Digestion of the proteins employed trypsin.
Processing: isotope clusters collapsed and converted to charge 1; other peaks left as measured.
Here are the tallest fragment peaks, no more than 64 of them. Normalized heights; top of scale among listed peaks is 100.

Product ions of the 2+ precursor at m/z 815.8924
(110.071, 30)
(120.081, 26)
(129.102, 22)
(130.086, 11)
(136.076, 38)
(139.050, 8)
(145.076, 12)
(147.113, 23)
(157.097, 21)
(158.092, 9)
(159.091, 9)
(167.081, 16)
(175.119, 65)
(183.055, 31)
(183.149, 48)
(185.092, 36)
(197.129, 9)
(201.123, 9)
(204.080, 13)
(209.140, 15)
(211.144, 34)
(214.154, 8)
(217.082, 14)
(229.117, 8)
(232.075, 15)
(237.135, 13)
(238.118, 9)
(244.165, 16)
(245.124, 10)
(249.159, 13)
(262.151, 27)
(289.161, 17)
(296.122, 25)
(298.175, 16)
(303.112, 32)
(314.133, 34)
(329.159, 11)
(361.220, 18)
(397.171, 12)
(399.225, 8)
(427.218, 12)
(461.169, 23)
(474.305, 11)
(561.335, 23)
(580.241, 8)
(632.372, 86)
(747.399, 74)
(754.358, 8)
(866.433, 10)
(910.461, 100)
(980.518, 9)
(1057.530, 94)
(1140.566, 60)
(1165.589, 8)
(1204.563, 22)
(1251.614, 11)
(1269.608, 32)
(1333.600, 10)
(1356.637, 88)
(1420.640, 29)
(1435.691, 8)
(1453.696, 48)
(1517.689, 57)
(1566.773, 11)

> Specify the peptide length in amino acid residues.
Peptide length = 14 residues.

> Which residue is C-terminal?
Arginine, R.

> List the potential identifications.
LPSEM[+15.9949]FYDASLVSR
How sure: 0.99

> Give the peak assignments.
120.081 is F immonium, 136.076 is Y immonium, 157.097 is int PS-CO, 158.092 is y1-NH3, 167.081 is int PS-H2O, 175.119 is y1, 183.149 is a2, 185.092 is int PS, 201.123 is int SL, 211.144 is b2, 217.082 is int SE, 245.124 is y2-NH3, 262.151 is y2, 296.122 is int PSE-H2O, 298.175 is b3, 314.133 is int PSE, 361.220 is y3, 399.225 is a4, 427.218 is b4, 461.169 is int PSEM[+15.9949], 474.305 is y4, 561.335 is y5, 632.372 is y6, 747.399 is y7, 910.461 is y8, 1057.530 is y9, 1140.566 is y10-CH4SO, 1204.563 is y10, 1269.608 is y11-CH4SO, 1333.600 is y11, 1356.637 is y12-CH4SO, 1420.640 is y12, 1453.696 is y13-CH4SO, 1517.689 is y13

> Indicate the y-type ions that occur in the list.
y1, y2, y3, y4, y5, y6, y7, y8, y9, y10, y11, y12 and y13.

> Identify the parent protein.
RNA helicase (LOC118273943, A0A9R0DBL2, Spodoptera frugiperda), residues 910 to 923; the same sequence is also encoded elsewhere (other genes: 1).

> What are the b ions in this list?
b2, b3 and b4.